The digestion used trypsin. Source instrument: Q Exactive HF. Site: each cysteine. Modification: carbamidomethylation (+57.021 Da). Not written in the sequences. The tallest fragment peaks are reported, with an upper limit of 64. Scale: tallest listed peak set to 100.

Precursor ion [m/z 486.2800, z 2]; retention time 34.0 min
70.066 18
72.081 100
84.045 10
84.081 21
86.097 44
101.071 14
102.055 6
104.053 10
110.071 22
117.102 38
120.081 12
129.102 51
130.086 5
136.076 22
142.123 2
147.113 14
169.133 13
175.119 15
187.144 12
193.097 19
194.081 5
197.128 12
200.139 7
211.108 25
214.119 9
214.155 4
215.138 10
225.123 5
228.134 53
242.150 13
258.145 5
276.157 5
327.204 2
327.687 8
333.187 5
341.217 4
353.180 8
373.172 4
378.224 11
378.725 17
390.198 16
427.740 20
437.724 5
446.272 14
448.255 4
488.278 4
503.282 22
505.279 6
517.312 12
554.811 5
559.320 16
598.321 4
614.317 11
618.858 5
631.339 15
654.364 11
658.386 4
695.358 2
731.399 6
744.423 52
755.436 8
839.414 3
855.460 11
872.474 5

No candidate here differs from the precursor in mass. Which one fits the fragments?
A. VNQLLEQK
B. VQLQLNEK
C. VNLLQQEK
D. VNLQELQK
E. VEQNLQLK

Choice B, VQLQLNEK.

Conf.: 99%
Ion assignments:
| m/z | ion |
|---|---|
| 72.081 | Imm-V |
| 84.045 | Imm-E-18 |
| 84.081 | Imm-K-17 |
| 86.097 | Imm-L/I |
| 101.071 | Imm-Q |
| 102.055 | Imm-E |
| 129.102 | y1-18 |
| 130.086 | y1-17 |
| 147.113 | y1 |
| 200.139 | a2 |
| 211.108 | b2-17 |
| 214.155 | internal-QL-28 |
| 228.134 | b2 |
| 242.150 | internal-QL |
| 258.145 | y2-18 |
| 276.157 | y2 |
| 341.217 | b3 |
| 373.172 | y3-17 |
| 390.198 | y3 |
| 427.740 | y7-18^2 |
| 503.282 | y4 |
| 614.317 | y5-17 |
| 631.339 | y5 |
| 744.423 | y6 |
| 855.460 | y7-17 |
| 872.474 | y7 |
Likely interfering peptide: GYKVNLQHALGTR, 3+, precursor 486.27. Ions: y1 175.119, y3 333.187, y4 446.272, b4 448.255, y5 517.312, y6 654.364